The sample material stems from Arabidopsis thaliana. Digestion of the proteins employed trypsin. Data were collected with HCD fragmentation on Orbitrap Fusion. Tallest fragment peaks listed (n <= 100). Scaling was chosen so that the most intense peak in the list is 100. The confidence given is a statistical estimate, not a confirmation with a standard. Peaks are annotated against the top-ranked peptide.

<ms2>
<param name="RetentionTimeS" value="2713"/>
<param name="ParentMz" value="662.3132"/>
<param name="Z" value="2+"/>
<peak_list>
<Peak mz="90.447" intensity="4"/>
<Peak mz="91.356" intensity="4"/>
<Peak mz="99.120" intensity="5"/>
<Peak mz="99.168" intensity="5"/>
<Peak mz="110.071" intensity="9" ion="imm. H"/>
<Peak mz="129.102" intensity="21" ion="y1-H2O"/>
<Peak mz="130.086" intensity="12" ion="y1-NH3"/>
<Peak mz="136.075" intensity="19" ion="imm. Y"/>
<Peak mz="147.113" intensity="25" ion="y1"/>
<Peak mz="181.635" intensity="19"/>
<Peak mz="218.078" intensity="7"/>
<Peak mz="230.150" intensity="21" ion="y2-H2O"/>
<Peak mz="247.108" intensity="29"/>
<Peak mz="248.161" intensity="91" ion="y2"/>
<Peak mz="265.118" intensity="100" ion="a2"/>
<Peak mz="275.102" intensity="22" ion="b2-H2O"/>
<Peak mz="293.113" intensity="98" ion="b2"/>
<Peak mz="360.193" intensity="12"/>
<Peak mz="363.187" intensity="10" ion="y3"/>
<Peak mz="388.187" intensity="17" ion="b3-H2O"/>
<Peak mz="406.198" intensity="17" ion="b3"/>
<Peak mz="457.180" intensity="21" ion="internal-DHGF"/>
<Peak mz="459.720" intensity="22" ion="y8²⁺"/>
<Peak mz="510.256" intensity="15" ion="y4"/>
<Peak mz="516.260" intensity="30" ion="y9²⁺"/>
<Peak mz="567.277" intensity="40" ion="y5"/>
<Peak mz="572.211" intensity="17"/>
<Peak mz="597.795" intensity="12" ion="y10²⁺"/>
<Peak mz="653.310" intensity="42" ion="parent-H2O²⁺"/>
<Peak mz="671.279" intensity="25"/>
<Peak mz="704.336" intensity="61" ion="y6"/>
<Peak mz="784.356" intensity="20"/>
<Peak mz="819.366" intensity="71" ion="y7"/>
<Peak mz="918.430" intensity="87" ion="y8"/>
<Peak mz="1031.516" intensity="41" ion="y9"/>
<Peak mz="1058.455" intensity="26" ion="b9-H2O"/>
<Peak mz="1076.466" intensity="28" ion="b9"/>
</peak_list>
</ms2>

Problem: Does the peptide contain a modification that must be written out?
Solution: Modifications to report: none.

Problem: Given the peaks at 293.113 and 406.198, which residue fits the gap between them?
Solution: They sit 113.085 apart, and that matches leucine or isoleucine (L/I) (residue mass 113.084).

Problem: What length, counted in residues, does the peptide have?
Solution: A total of 11 residues.

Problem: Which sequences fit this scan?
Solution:
* EYIVDHGFDTK - 99%

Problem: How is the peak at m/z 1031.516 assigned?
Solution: The signal at m/z 1031.516 is annotated y9: the last 9 residues (IVDHGFDTK), charge 1+.